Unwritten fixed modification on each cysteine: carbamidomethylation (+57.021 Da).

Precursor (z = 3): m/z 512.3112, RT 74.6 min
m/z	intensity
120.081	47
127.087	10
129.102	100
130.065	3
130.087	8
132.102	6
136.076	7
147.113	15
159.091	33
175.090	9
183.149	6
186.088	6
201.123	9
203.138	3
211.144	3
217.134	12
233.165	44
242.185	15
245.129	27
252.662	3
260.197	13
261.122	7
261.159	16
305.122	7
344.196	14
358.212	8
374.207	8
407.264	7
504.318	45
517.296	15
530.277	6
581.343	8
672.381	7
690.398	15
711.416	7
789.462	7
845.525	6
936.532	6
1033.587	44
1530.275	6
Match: IFLKPFVWPFIK (0.99)
Modified residues: none
Molecular formula: C83H119N15O13
Monoisotopic mass: 1533.9112 Da
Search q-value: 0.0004
Protein's organism: Psylliodes chrysocephalus
Precursor neutral mass: 1533.912 Da
Annotation: 120.08 F immonium; 129.10 y1-18; 130.09 y1-17; 147.11 y1; 159.09 W immonium; 217.13 PF-28 internal; 233.17 a2; 242.19 y2-18; 245.13 PF internal; 252.66 y4(2+); 260.20 y2; 261.16 b2; 344.20 PFV internal; 358.21 PFI internal; 407.26 y3; 504.32 y4; 517.30 y8(2+); 530.28 PFVW internal; 581.34 y9(2+); 690.40 y5; 711.42 y11(2+); 789.46 y6; 845.53 b7; 936.53 y7; 1033.59 y8

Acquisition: Sampled organism(s): Psylliodes chrysocephalus. Protein digestion was performed with trypsin. Recorded with HCD fragmentation (instrument: Q Exactive).